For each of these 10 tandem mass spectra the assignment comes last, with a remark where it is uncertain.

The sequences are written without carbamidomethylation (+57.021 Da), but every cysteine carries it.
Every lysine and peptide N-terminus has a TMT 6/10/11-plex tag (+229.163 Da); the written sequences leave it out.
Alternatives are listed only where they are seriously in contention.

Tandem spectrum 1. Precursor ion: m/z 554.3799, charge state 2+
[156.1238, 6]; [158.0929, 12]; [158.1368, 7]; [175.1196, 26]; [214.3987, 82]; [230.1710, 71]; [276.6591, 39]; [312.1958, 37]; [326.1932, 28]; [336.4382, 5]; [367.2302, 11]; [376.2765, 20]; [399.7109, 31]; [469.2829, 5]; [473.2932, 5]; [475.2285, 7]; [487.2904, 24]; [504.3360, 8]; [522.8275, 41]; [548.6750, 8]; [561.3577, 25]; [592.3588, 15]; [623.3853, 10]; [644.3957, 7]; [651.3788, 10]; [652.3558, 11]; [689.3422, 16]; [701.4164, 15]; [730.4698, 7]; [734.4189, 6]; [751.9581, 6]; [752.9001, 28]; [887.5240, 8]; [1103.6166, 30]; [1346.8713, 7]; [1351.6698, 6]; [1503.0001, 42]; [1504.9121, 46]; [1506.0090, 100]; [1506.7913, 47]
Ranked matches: none found

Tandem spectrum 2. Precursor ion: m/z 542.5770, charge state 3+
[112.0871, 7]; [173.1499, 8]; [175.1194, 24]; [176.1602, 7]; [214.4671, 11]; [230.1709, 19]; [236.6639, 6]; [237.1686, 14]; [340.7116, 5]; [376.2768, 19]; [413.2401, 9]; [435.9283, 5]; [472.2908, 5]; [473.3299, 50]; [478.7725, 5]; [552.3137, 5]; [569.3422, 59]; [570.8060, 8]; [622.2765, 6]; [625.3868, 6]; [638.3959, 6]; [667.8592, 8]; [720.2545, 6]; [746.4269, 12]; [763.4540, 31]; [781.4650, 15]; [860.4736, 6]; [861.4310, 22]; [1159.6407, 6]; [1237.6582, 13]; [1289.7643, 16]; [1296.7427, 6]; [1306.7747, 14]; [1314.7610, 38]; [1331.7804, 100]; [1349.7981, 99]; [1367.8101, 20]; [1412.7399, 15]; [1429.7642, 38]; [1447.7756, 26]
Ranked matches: none found

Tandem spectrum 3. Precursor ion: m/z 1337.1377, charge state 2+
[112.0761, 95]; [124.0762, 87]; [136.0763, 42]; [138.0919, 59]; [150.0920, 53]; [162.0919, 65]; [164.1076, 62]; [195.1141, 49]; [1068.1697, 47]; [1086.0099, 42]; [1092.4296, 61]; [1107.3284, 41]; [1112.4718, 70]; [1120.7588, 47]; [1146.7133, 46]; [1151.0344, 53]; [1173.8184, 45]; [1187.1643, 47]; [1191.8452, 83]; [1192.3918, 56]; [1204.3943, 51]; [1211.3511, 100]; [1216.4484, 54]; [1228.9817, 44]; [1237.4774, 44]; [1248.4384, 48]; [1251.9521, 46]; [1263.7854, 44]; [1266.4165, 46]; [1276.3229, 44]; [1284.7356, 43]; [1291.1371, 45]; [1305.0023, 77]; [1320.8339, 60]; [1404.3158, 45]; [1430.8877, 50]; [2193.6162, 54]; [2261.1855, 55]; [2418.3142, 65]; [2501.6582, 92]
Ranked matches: unknown

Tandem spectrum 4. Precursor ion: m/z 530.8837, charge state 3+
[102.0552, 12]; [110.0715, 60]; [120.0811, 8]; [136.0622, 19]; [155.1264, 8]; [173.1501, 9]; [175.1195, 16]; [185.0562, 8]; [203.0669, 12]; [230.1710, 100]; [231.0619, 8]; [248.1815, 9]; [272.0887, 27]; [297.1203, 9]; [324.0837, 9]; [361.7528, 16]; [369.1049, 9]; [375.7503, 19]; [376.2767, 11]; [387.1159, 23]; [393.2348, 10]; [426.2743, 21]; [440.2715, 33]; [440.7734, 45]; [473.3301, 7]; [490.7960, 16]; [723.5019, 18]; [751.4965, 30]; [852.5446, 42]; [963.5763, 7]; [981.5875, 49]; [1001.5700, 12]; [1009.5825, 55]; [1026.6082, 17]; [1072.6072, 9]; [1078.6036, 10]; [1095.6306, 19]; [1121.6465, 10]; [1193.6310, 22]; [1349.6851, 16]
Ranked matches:
1. YKEES[+79.9663]DS[+79.9663]D | about even
Annotated peaks: 102.0552: Imm-E, 203.0669: y2-98, 230.1710: intact tag, 375.7503: b2^2, 393.2348: b1, 440.2715: b3^2

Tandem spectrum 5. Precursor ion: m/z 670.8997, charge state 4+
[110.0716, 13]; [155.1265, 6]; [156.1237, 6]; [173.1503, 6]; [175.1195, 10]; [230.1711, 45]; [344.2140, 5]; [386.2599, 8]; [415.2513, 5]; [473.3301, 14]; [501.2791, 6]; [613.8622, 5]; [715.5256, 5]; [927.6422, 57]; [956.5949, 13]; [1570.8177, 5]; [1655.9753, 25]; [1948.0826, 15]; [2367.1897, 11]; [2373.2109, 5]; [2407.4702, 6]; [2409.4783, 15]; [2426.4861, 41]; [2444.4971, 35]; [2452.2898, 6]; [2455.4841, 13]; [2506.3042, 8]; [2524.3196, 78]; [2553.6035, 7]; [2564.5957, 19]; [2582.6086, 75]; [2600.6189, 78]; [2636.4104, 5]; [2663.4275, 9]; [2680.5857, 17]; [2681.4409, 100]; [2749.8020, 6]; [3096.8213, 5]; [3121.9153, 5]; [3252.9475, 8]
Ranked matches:
1. NAPESKKGSS[+79.9663]PKPK | about even
2. NAPES[+79.9663]KKGSSPKPK | less likely
3. NAPESKKGS[+79.9663]SPKPK | less likely
Annotated peaks (best match): 230.1711: intact tag, 344.2140: b1, 415.2513: b2, 473.3301: y2, 927.6422: y4, 1655.9753: b10-98, 2680.5857: parent

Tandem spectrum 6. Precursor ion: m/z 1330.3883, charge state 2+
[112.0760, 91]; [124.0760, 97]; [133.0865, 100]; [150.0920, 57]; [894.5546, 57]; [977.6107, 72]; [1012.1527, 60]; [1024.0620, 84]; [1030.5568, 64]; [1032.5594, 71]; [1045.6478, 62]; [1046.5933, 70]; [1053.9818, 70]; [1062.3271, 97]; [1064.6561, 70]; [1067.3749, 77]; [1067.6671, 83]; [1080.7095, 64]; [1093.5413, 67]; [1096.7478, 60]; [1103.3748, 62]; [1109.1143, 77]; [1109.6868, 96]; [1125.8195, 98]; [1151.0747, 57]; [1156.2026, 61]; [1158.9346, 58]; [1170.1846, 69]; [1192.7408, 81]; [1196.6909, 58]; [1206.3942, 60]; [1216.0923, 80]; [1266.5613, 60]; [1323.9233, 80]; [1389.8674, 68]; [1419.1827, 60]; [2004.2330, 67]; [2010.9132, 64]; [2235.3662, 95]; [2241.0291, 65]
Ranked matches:
1. LQGLILRSQLIVLLKHK | about even
Annotated peaks: 1096.7478: y5

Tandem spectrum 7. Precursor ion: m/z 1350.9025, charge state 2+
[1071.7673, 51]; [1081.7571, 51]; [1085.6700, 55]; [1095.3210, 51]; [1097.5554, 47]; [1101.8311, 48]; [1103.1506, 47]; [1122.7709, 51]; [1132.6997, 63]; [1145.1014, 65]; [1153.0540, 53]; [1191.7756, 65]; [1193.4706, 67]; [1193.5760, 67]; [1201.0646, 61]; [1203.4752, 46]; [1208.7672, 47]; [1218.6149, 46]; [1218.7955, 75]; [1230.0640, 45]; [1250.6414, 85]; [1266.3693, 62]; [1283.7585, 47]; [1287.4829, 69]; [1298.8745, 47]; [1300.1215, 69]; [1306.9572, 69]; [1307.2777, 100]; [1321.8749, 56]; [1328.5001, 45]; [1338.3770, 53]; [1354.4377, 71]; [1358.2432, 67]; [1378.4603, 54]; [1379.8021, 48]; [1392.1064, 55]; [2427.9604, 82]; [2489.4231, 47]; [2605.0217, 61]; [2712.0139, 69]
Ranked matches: no peptide assigned

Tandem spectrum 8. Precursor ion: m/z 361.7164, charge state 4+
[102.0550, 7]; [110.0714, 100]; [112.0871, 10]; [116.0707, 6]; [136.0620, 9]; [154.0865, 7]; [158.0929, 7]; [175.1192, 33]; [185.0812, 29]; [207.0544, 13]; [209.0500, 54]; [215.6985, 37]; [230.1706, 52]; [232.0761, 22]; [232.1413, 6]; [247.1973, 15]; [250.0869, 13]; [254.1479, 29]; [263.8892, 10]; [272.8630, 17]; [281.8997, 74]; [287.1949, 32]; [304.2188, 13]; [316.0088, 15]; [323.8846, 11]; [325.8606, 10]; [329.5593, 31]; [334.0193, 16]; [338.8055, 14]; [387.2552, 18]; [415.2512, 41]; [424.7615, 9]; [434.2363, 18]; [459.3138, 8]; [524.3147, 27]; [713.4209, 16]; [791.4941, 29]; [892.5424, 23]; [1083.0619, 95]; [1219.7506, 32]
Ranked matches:
1. GQHTKTTGR | almost certain
Formula: C55[13C]8H108N18[15N]2O18
Explained intensity: 39%
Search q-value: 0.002
Annotated peaks: 110.0714: Imm-H, 112.0871: Imm-R-17, 158.0929: y1-17, 175.1192: y1, 230.1706: intact tag, 232.1413: y2, 287.1949: b1, 387.2552: a2, 415.2512: b2, 434.2363: y4, 524.3147: a3, 791.4941: y5, 892.5424: y6

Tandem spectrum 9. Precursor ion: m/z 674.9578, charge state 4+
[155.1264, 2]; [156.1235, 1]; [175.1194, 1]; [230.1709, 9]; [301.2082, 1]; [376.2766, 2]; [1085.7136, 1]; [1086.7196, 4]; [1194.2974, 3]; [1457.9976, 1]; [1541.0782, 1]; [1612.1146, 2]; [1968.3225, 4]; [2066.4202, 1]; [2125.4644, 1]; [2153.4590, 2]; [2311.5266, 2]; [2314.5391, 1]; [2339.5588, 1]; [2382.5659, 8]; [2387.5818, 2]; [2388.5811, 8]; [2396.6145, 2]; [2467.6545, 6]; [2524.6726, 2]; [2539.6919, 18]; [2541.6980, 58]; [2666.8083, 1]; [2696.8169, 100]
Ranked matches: unknown

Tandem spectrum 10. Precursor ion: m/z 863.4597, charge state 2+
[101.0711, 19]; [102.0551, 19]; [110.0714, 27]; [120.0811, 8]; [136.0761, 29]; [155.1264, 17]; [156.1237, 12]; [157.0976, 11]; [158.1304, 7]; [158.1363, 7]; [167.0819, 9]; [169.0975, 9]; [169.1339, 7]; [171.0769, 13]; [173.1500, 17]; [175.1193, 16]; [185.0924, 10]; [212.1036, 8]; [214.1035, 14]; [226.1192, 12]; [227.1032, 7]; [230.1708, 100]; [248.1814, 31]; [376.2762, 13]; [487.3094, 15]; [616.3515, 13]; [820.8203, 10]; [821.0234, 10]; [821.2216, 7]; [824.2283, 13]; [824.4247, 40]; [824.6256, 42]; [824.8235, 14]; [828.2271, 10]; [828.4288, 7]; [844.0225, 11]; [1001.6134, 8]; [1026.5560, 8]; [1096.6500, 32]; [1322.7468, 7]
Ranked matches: unidentified

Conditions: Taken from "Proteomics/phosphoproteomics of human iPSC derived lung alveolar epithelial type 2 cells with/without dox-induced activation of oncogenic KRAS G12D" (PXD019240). Sample: Homo sapiens. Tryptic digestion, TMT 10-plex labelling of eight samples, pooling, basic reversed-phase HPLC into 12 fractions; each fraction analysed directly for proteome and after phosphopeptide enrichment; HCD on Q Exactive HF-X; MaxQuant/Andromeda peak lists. Proteins were digested with trypsin. These spectra were measured on Q Exactive HF-X. The peak lists were processed by MaxQuant, which moves fragments of known charge to their 1+ m/z.